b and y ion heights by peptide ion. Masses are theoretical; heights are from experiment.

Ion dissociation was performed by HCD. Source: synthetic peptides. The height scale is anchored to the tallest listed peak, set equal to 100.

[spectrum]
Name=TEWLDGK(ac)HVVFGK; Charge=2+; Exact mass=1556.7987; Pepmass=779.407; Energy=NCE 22
m/e, Int., Annotation
664.362, 100, y11++
351.203, 41, y3
1028.552, 41, y9
1207.611, 39, b10
913.525, 33, y8
1141.636, 28, y10
450.271, 27, y4
1354.679, 26, b11
417.177, 23, b3
204.134, 20, y2
686.398, 11, y6
1108.542, 11, b9
147.113, 10, y1
231.098, 10, b2
1009.474, 9, b8
549.340, 8, y5
1327.716, 8, y11
530.261, 7, b4
571.322, 7, y10++

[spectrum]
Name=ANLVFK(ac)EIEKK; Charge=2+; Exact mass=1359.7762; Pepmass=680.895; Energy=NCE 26
m/e, Int., Annotation
963.551, 100, y7
299.171, 62, b3
1062.619, 47, y8
186.087, 43, b2
588.355, 39, y9++
816.483, 23, y6
398.240, 19, b4
275.208, 17, y2
531.813, 15, y8++
645.377, 15, y10++
1175.703, 12, y9
646.377, 11, y5
404.250, 8, y3
517.334, 8, y4
147.113, 7, y1
482.279, 6, y7++
844.456, 5, b7
957.540, 5, b8
1086.583, 5, b9
715.414, 4, b6
545.308, 3, b5
1214.678, 1, b10

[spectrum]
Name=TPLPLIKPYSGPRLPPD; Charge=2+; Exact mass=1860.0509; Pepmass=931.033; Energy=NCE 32
m/e, Int., Annotation
1098.558, 100, y10
775.440, 52, y14++
1226.653, 34, y11
1549.874, 34, y14
199.108, 22, b2
312.192, 19, b3
522.329, 17, b5
328.150, 15, y3
635.413, 13, b6
1339.737, 13, y12
613.830, 8, y11++
409.245, 7, b4
763.508, 6, b7
880.509, 6, y16++
831.983, 5, y15++
231.098, 4, y2
838.442, 4, y8
1001.505, 4, y9
1452.821, 4, y13
1662.958, 4, y15
751.410, 3, y7
1533.915, 3, b14
549.783, 2, y10++
670.372, 2, y12++
815.988, 2, b15++

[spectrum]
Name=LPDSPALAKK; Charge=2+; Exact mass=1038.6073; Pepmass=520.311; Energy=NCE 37
m/e, Int., Annotation
463.769, 100, y9++
829.478, 95, y8
714.451, 87, y7
627.419, 72, y6
147.113, 41, y1
926.531, 40, y9
275.208, 31, y2
346.245, 29, y3
459.329, 19, y4
581.293, 19, b6
211.144, 14, b2
530.366, 12, y5
314.213, 10, y6++
326.171, 10, b3
413.203, 9, b4
357.729, 6, y7++
415.243, 1, y8++

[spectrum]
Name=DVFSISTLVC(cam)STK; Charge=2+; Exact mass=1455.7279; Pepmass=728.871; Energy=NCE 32
m/e, Int., Annotation
895.455, 100, y8
215.103, 58, b2
495.223, 40, y4
1095.571, 35, y10
594.292, 30, y5
808.423, 26, y7
1008.539, 25, y9
362.171, 19, b3
707.376, 18, y6
449.203, 15, b4
1242.640, 15, y11
335.193, 13, y3
248.160, 5, y2
147.113, 3, y1
562.287, 2, b5
649.319, 1, b6

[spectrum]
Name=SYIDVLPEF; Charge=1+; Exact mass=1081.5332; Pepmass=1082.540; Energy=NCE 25
m/e, Int., Annotation
392.182, 100, y3
578.282, 80, b5
691.366, 45, b6
505.266, 39, y4
479.214, 29, b4
364.187, 7, b3
251.103, 6, b2
604.334, 4, y5
295.129, 2, y2
788.419, 2, b7
917.461, 2, b8

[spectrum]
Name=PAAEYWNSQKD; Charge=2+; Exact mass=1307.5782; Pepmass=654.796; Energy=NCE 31
m/e, Int., Annotation
169.097, 100, b2
240.134, 75, b3
1140.496, 75, y9
369.177, 56, b4
940.416, 54, y7
1211.533, 51, y10
262.140, 47, y2
777.353, 39, y6
591.273, 36, y5
532.240, 32, b5
1069.458, 32, y8
477.230, 24, y4
718.320, 16, b6
832.362, 9, b7
390.198, 7, y3
919.394, 7, b8
1047.453, 7, b9
570.751, 3, y9++
588.278, 2, b10++

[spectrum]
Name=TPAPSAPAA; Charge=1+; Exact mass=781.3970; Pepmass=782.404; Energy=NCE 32
m/e, Int., Annotation
258.145, 100, y3
513.267, 63, y6
525.267, 44, b6
270.145, 29, b3
329.182, 21, y4
199.108, 17, b2
454.230, 12, b5
367.198, 9, b4
584.304, 9, y7
681.357, 6, y8
693.357, 5, b8
161.092, 2, y2
416.214, 2, y5
622.320, 1, b7

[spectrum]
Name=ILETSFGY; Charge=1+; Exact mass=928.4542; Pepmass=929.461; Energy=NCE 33
m/e, Int., Annotation
227.175, 100, b2
356.218, 50, b3
386.171, 39, y3
239.103, 33, y2
182.081, 17, y1
457.266, 17, b4
544.298, 12, b5
574.251, 9, y5
473.203, 7, y4
748.388, 4, b7
691.366, 2, b6
703.293, 2, y6

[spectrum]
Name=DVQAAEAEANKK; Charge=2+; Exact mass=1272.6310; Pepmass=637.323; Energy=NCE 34
m/e, Int., Annotation
931.484, 100, y9
860.447, 94, y8
343.161, 89, b3
215.103, 68, b2
789.410, 59, y7
660.367, 53, y6
414.198, 47, b4
530.275, 36, y10++
147.113, 26, y1
460.288, 26, y4
1059.543, 25, y10
589.330, 20, y5
389.251, 16, y3
275.208, 15, y2
485.235, 11, b5
579.809, 9, y11++
430.727, 7, y8++
466.246, 7, y9++
395.209, 4, y7++
614.278, 4, b6

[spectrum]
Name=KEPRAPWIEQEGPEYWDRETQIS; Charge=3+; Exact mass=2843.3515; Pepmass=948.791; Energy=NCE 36
m/e, Int., Annotation
1107.595, 100, b9
865.468, 81, b7
978.552, 78, b8
1034.490, 72, y8
733.384, 67, y6
848.411, 61, y7
219.134, 58, y2
554.301, 56, b9++
433.238, 44, b7++
489.780, 44, b8++
618.330, 44, b10++
258.145, 42, b2
1197.553, 42, y9
682.852, 36, b11++
1294.114, 36, y21++
582.336, 31, b5
711.362, 31, b12++
511.299, 25, b4
1313.620, 25, b21++
1423.649, 25, y11
106.050, 22, y1
1480.670, 22, y12
824.410, 19, b14++
1364.696, 19, b11
1249.590, 14, b20++
1421.717, 14, b12
1326.596, 11, y10
1056.495, 8, b17++
1358.635, 8, y22++
759.889, 6, b13++
905.942, 6, b15++

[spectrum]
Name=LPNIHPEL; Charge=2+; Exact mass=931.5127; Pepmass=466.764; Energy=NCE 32
m/e, Int., Annotation
410.222, 100, y7++
358.197, 90, y3
819.436, 63, y7
132.102, 42, y1
325.187, 39, b3
722.383, 38, y6
401.216, 13, b7++
495.256, 11, y4
211.144, 9, b2
575.330, 9, b5
261.145, 7, y2
608.340, 7, y5
438.271, 6, b4
801.425, 6, b7

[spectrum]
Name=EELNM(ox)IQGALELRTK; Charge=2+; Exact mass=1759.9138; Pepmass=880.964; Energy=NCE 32
m/e, Int., Annotation
1015.589, 100, y9
887.531, 96, y8
1128.674, 42, y10
759.472, 28, y6
695.380, 26, y12++
751.922, 25, y13++
147.113, 24, y1
259.092, 21, b2
517.346, 13, y4
646.388, 12, y5
816.443, 12, y14++
633.255, 11, b5
486.219, 9, b4
830.509, 9, y7